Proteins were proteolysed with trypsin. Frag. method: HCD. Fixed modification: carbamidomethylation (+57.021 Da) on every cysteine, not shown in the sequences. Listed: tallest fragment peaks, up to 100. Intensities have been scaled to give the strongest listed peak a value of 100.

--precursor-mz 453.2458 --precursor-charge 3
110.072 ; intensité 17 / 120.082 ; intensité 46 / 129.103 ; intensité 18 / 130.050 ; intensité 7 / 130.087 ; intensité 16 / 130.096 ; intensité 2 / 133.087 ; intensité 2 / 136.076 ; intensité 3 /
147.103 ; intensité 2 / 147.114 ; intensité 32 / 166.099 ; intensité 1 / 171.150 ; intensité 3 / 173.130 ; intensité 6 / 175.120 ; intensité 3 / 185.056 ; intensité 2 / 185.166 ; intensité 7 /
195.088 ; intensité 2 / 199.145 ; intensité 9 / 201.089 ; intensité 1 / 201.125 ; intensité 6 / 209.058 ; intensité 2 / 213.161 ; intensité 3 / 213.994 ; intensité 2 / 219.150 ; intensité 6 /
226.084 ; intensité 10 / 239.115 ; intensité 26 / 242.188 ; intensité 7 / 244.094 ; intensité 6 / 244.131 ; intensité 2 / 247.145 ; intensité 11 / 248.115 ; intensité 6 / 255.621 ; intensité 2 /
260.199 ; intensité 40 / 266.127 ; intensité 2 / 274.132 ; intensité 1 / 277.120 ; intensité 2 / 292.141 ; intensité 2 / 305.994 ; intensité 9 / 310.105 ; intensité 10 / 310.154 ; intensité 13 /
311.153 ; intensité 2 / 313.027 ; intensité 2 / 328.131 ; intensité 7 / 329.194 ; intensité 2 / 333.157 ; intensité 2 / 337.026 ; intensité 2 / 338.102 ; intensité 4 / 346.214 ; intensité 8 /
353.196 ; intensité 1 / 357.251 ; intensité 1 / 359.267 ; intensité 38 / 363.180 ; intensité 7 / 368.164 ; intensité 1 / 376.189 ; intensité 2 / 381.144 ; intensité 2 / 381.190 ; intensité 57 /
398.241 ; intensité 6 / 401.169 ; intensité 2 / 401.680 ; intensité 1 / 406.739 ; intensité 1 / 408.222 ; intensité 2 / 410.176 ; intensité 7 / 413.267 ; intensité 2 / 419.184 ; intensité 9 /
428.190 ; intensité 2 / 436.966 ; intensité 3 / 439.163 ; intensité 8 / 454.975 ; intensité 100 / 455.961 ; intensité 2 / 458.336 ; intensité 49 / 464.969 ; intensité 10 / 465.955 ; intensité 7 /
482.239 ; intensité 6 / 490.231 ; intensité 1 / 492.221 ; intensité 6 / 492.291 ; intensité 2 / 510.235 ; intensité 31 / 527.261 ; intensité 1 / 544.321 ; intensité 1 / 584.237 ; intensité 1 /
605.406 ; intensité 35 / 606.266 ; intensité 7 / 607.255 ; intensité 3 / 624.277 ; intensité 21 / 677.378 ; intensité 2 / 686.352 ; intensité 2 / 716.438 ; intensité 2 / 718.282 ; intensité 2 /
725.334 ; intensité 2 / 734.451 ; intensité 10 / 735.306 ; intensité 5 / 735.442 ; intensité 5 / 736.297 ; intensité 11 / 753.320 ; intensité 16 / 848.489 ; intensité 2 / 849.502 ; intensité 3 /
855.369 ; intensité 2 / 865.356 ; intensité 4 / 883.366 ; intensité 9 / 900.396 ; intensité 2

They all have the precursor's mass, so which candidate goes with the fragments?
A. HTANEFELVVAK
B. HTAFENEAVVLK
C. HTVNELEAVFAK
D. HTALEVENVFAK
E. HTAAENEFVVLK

E - HTAAENEFVVLK.

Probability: 99%
Explained peaks:
| m/z | ion |
|---|---|
| 381.190 | b4 |
| 458.336 | y4 |
| 120.082 | immonium F |
| 260.199 | y2 |
| 359.267 | y3 |
| 605.406 | y5 |
| 147.114 | y1 |
| 510.235 | b5 |
| 239.115 | b2 |
| 624.277 | b6 |
| 129.103 | y1-H2O |
| 110.072 | immonium H |
| 130.087 | y1-NH3 |
| 753.320 | b7 |
| 310.154 | b3 |
| 736.297 | b7-NH3 |
| 247.145 | internal FV |
| 226.084 | internal EN-H2O |
| 734.451 | y6 |
| 883.366 | b8-NH3 |
| 199.145 | internal VV |
| 346.214 | internal FVV |
| 606.266 | b6-H2O |
| 185.166 | internal VL-CO |
| 363.180 | b4-H2O |
| 242.188 | y2-H2O |
| 482.239 | a5 |
| 492.221 | b5-H2O |
| 219.150 | internal FV-CO |
| 244.094 | internal EN |
| 735.306 | b7-H2O |
| 171.150 | internal VV-CO |
| 213.161 | internal VL |
| 607.255 | b6-NH3 |
| 900.396 | b8 |
| 376.189 | internal EFV |
| 277.120 | internal EF |
| 292.141 | b3-H2O |
| 244.131 | internal TAA |
| 848.489 | y7 |
| 255.621 | b5++ |
| 716.438 | y6-H2O |
| 353.196 | a4 |
| 201.089 | internal AE |
| 490.231 | internal NEFV |